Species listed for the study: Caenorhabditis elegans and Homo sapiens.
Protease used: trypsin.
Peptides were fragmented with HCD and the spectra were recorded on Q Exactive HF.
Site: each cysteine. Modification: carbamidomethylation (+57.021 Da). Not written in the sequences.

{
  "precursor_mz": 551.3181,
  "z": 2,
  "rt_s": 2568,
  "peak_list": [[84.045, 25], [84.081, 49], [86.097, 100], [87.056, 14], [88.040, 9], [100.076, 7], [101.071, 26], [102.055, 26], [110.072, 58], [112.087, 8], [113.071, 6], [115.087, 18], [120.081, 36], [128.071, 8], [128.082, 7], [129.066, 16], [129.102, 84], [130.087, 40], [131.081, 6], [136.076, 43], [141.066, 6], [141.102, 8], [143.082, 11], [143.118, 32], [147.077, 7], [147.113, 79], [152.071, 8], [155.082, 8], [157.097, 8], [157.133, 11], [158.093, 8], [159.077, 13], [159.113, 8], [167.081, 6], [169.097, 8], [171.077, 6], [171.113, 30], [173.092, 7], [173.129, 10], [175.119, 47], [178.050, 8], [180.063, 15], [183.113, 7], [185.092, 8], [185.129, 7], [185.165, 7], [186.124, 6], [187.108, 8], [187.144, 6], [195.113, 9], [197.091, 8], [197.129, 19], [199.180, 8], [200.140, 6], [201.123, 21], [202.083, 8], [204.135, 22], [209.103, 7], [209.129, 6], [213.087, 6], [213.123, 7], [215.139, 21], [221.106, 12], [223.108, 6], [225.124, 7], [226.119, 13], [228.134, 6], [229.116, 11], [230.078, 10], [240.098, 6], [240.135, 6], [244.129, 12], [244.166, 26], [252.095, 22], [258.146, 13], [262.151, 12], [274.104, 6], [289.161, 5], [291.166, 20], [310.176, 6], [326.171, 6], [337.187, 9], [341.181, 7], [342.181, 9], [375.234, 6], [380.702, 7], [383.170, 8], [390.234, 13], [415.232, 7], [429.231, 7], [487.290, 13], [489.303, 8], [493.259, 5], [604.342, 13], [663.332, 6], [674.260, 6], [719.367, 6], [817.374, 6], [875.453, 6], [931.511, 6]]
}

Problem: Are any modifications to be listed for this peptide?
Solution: The answer is no.

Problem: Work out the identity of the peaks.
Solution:
147.11: y1
204.14: y2
291.17: y3
390.23: y4
489.30: y5
931.51: y9
171.11: b2
258.15: b3
129.10: y1-H2O
130.09: y1-NH3
186.12: y2-H2O
187.11: y2-NH3
240.14: b3-H2O
143.12: a2
226.12: internal VSG-H2O
244.13: internal VSG
84.05: imm Q-NH3
84.08: imm K-NH3
86.10: imm L/I
87.06: imm N
101.07: imm Q

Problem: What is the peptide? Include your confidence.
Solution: VASNQLVVSGK
Estimated confidence: almost certain